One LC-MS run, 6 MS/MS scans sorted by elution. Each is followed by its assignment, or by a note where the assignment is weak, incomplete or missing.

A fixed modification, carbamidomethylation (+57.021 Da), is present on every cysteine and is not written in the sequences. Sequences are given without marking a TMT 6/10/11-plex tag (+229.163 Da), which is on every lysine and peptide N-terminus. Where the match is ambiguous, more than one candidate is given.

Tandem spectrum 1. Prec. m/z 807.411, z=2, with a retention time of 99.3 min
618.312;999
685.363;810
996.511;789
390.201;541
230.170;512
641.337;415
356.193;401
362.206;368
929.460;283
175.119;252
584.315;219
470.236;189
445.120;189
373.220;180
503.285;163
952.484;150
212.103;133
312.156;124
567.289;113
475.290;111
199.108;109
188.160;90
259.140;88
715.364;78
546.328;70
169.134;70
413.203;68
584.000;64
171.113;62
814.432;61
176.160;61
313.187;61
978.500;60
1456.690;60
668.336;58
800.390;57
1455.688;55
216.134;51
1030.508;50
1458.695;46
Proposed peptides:
* CLDPVDTPNPTR	very strong
Measured neutral mass: 1612.807 Da
Peak assignments: int TP-CO 171.113, y1 175.119, int TP 199.108, int PN 212.103, intact tag 230.170, y2-NH3 259.140, int DPV 312.156, y3-NH3 356.193, a1 362.206, y3 373.220, b1 390.201, int PVDT 413.203, y4-NH3 470.236, a2 475.290, b2 503.285, y5-NH3 567.289, y5 584.315, b3 618.312, y6-NH3 668.336, y6 685.363, b4 715.364, y7 800.390, b5 814.432, b6 929.460, y9-H2O 978.500, y9 996.511, b7 1030.508

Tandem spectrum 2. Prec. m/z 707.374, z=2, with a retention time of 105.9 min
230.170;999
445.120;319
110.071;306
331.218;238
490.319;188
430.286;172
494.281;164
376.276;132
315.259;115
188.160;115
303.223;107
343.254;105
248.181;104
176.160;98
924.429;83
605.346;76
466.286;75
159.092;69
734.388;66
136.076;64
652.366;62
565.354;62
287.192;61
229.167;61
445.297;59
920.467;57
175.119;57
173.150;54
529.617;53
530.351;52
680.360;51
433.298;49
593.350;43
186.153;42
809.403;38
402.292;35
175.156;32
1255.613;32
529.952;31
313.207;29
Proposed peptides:
* TYWEDNK	very strong
Measured neutral mass: 1412.733 Da
Peak assignments: imm Y 136.076, imm W 159.092, intact tag 230.170, a1 303.223, b1 331.218, y1 376.276, a2 466.286, y2 490.319, b2 494.281, y3 605.346, a3 652.366, b3 680.360, y4 734.388, b4 809.403, y5 920.467, b5 924.429

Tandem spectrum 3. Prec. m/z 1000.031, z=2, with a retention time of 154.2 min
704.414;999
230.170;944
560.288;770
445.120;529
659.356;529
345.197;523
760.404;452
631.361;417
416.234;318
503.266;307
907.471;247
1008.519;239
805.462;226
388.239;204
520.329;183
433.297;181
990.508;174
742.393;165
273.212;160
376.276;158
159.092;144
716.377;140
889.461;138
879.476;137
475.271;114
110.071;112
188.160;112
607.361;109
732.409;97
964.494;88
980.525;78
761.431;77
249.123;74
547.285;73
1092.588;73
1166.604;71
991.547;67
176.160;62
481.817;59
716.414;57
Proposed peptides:
* DASGVTFTWTPSSGK	very strong
Measured neutral mass: 1998.047 Da
Peak assignments: imm W 159.092, intact tag 230.170, int TF 249.123, b1 345.197, y1 376.276, a2 388.239, b2 416.234, y2 433.297, a3 475.271, b3 503.266, y3 520.329, b4 560.288, y4 607.361, a5 631.361, b5 659.356, y5 704.414, a6 732.409, b6-H2O 742.393, b6 760.404, y6 805.462, a7 879.476, b7-H2O 889.461, b7 907.471, a8 980.525, b8-H2O 990.508, y7 991.547, b8 1008.519, y8 1092.588

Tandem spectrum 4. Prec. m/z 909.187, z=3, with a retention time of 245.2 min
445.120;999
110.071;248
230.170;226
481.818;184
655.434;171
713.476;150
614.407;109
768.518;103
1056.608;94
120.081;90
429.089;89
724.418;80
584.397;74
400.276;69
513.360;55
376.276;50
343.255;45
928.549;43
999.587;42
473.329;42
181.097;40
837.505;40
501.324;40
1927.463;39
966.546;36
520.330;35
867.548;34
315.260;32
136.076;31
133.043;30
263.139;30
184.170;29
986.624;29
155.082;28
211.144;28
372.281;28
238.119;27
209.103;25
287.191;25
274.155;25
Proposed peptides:
* GLIAAICAGPTALLAHEIGFGSK	very strong
Measured neutral mass: 2724.539 Da
Peak assignments: imm H 110.071, imm F 120.081, imm C(cam) 133.043, intact tag 230.170, b1 287.191, a2 372.281, y1 376.276, b2 400.276, b3 513.360, y3 520.330, b4 584.397, b5 655.434, y5 724.418, b6 768.518, y6 837.505, b7 928.549, y7 966.546, b8 999.587, b9 1056.608

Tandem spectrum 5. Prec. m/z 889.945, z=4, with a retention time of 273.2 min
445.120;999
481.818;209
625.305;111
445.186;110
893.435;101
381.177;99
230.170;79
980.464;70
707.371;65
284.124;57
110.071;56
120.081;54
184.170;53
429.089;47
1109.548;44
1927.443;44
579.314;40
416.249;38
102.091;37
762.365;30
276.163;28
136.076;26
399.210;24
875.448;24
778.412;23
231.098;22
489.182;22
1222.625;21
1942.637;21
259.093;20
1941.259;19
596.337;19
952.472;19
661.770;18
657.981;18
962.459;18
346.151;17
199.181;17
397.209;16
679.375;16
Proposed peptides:
* WYQADSPPADLLLTEEEFLSFLHPEHSR	strong
Measured neutral mass: 3555.751 Da
Peak assignments: imm H 110.071, imm F 120.081, imm Y 136.076, intact tag 230.170, int PAD 284.124, int PPAD 381.177, int PADL 397.209, y3 399.210, b1 416.249, int TEEE 489.182, b2 579.314, y5 625.305, a3 679.375, b3 707.371, y6 762.365, b4 778.412, y7 875.448, b5 893.435, a6 952.472, b6-H2O 962.459, b6 980.464, y9 1109.548, y10 1222.625

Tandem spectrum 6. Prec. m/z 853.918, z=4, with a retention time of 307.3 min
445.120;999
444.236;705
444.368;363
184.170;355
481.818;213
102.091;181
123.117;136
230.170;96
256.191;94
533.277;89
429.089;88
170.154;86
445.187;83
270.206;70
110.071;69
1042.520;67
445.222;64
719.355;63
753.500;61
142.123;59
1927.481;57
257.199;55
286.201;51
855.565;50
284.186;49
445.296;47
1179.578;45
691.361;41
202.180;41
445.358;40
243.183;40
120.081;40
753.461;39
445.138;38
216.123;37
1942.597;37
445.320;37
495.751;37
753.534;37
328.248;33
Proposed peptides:
* ESSWPQGFGQLTQLGMEQHYELGEYIR	weak
Measured neutral mass: 3411.643 Da
Peak assignments: imm H 110.071, imm F 120.081, intact tag 230.170, b3 533.277, a4 691.361, b4 719.355, y8 1042.520, y9 1179.578

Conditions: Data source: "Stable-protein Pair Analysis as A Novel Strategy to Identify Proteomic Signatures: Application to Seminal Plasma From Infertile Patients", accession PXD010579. Biological source: Homo sapiens. The sample: material: seminal plasma. The protein sample was treated with trypsin for digestion. Fragmentation: HCD; instrument: LTQ Orbitrap Velos.